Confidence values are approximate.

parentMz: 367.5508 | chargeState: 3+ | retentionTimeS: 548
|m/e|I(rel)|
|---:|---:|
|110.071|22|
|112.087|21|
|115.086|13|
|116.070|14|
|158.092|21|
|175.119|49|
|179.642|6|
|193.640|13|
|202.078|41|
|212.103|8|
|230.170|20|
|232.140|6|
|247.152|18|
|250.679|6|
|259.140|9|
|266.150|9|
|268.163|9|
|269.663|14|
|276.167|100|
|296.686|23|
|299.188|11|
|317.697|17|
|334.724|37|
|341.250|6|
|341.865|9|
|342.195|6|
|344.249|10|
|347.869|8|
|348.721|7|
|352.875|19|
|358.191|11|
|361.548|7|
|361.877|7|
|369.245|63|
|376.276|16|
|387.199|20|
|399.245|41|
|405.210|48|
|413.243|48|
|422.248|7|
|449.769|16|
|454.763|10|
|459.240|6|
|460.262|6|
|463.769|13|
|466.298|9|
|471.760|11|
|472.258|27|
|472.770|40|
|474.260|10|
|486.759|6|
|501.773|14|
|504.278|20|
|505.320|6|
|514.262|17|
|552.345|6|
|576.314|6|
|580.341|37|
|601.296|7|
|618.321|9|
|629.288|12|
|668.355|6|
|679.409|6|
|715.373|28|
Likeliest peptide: [TMT6plex]-RPNVETR (prob. 99%)
Formula: C43[13C]4H82N15[15N]O14; Backbone bonds with an ion: 6 of 6; Order not fixed by the main ion series: none
Matched peaks: 112.09 [imm R-NH3], 158.09 [y1-NH3], 175.12 [y1], 193.64 [b1 2+], 212.10 [internal-PN], 230.17 [cleaved tag], 259.14 [y2-NH3], 276.17 [y2], 299.19 [b3 2+], 348.72 [b4 2+], 358.19 [y6 2+], 361.55 [p-H2O 3+], 361.88 [p-NH3 3+], 387.20 [y3-H2O], 405.21 [y3], 413.24 [b5 2+], 454.76 [b6-H2O 2+], 463.77 [b6 2+], 466.30 [b2-NH3], 504.28 [y4], 580.34 [b3-NH3], 601.30 [y5-NH3], 618.32 [y5], 679.41 [b4-NH3], 715.37 [y6]

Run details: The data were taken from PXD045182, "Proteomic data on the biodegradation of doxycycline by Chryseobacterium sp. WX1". Biological source: Chryseobacterium sp. P567. Conditions of this sample: strain: WX1; material: cells; time: 24 h; medium: doxycycline degradation medium. The protease used was trypsin. Mass spectrometer: Orbitrap Exploris 480. Fragmentation method: HCD.